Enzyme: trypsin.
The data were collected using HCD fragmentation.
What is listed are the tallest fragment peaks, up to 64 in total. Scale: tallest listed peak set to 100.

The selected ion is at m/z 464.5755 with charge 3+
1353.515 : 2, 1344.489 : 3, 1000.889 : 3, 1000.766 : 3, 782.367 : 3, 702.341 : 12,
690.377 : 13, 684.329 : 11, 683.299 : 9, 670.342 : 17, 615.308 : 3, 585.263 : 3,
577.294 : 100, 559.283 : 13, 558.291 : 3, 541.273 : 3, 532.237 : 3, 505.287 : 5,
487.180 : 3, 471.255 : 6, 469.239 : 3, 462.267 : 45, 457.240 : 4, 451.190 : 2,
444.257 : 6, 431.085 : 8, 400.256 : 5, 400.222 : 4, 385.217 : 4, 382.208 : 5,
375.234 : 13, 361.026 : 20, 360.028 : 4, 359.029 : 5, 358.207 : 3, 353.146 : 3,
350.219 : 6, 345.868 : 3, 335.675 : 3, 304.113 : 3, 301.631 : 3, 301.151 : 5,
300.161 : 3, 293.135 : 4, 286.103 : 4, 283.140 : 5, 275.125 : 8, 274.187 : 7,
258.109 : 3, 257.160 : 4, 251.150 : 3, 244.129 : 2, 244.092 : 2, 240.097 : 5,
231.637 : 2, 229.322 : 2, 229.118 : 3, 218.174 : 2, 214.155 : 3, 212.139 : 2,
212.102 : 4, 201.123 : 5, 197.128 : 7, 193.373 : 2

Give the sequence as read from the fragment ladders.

From precursor m/z 464.5755 and charge 3+, the neutral mass comes to 1390.705 Da.

The y series goes from the C-terminus, and its starting value is water plus a proton (19.018):
y2 274.187: +255.169 = a gap that may be R + V (this step gives no order)
y3 375.234: +101.047 = T
y4 462.267: +87.033 = S
y5 577.294: +115.027 = D
y6 690.377: +113.083 = L/I
Spacing between the final y ion and MH+: 701.33 = an open gap

The b series goes from the N-terminus, and its starting value is a proton (1.007):
b(n) 301.151: +300.144 = an open gap
b(n) 400.222: +99.071 = V
b(n) 471.255: +71.033 = A
b(n) 558.291: +87.036 = S
b(n) 615.308: +57.017 = G
b(n) 702.341: +87.033 = S

Together the steps give <gap 300.144>VASGSLDST<gap 255.169>, with each open stretch written as its mass. Mass does not tell L from I, so L stands for either.

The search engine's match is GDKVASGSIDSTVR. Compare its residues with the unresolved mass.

300.144 = GDK (calculated 300.143)
255.169 = VR (calculated 255.170)
Total: 1390.705 Da calculated, 1390.705 Da from the precursor.

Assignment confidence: 99%
Ions assigned:
  274.187 y2
  375.234 y3
  462.267 y4
  231.637 y4(2+)
  577.294 y5
  690.377 y6
  301.151 b3
  400.222 b4
  471.255 b5
  558.291 b6
  615.308 b7
  702.341 b8
  257.160 y2-17
  358.207 y3-17
  444.257 y4-18
  559.283 y5-18
  283.140 b3-18
  382.208 b4-18
  684.329 b8-18
  201.123 int(SI)
  229.118 int(ID)
  244.129 int(DK)
  286.103 int(DST-18)
  304.113 int(DST)